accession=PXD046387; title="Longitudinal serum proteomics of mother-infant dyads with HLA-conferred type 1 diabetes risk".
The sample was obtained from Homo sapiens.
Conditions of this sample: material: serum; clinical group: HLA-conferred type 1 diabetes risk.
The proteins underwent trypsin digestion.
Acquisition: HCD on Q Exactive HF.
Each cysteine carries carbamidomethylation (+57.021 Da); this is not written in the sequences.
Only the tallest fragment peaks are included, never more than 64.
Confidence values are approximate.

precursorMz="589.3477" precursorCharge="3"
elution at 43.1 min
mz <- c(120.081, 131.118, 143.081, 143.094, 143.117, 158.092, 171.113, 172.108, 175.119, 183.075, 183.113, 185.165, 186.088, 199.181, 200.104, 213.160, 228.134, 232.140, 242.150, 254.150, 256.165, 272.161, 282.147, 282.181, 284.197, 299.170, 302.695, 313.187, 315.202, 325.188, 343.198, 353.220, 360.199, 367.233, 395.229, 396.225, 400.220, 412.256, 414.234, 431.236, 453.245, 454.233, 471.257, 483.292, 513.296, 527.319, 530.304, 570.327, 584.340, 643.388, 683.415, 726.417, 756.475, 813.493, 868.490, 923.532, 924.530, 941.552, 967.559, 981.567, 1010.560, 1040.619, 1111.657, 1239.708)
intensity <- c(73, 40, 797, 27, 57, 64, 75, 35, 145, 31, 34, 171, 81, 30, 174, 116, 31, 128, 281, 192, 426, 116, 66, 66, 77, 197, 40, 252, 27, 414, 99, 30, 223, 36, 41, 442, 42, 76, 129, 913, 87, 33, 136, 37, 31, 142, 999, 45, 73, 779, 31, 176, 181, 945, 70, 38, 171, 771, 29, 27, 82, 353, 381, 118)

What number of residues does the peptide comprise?
17 residues in total.

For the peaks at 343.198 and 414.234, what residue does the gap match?
The two peaks differ by 71.036; this matches alanine (A), residue mass 71.037.

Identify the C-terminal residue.
Arginine, R.

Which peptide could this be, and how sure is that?
(+43.01)-VLSALQAVQGLLVAQGR (very likely, 90%)

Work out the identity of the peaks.
143.08: b1
143.12: int. AV-28
158.09: y1-17
171.11: int. AV
172.11: int. QA-28
175.12: y1
185.17: int. LV-28
186.09: int. QG
200.10: int. QA
213.16: int. LV
228.13: int. VQ
232.14: y2
242.15: int. LQ
254.15: int. LSA-18
256.17: b2
272.16: int. LSA
284.20: int. GLL
299.17: int. QAV
313.19: int. ALQ
315.20: a3
325.19: b3-18
343.20: b3
360.20: y3
396.23: b4-18
400.22: int. SALQ
412.26: int. LQAV
414.23: b4
431.24: y4
527.32: b5
530.30: y5
643.39: y6
726.42: b7
756.48: y7
813.49: y8
924.53: y9-17
941.55: y9
1010.56: b10
1040.62: y10
1111.66: y11
1239.71: y12

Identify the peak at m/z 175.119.
m/z 175.119 = y1; the last residue (R), charge 1+.

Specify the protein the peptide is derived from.
Angiotensinogen (AGT, P01019), residues 171 to 187.